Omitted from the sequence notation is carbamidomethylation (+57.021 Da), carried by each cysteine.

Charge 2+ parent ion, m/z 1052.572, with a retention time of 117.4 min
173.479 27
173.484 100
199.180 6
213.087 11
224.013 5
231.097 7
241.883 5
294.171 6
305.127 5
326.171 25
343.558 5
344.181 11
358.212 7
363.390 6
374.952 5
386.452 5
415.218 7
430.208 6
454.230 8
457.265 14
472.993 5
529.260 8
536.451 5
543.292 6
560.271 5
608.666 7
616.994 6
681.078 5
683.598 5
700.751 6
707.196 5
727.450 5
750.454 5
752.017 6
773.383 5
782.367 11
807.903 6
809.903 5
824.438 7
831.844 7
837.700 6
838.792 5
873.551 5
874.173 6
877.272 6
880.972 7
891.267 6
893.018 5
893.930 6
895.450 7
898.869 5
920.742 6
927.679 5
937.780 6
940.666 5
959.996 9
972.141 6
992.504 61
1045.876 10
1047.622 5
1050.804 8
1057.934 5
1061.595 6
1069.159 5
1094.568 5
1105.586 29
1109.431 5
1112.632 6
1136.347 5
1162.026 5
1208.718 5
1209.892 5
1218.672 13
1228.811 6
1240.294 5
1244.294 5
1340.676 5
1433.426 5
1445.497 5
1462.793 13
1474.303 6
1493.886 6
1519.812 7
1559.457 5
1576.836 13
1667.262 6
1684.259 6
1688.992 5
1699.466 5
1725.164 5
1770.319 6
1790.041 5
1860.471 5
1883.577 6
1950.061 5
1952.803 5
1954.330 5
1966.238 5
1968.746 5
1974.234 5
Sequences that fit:
#1 ETLIAGGPFILPLAQEYGSK [high]
PTMs: none; Elemental formula: C98H154N22O29; Monoisotopic mass: 2103.1252 Da; Matched intensity: 30%; Bonds covered: 12 of 19; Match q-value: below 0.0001; Protein's organism: Chlamydomonas reinhardtii; Order not fixed by the main ion series: E1-T2, P8-F9, A14-E16, Y17-K20
Interpreted peaks: 213.087 [b2-H2O], 231.097 [b2], 326.171 [b3-H2O], 344.181 [b3], 358.212 [int PFI], 454.230 [y4], 457.265 [b4], 782.367 [y7], 824.438 [y16^2+], 895.450 [y8], 992.504 [y9], 1105.586 [y10], 1112.632 [b11], 1218.672 [y11], 1462.793 [y13], 1519.812 [y14], 1576.836 [y15]

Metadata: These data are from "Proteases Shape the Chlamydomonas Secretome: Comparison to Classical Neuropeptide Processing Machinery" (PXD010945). The sample originates from Chlamydomonas reinhardtii. Conditions of this sample: material: soluble secretome of mating gametes; extract: SDS-PAGE gel slice, tryptic digest. Proteolytic enzyme: trypsin. Mass spectrometer Orbitrap Fusion, fragmentation HCD.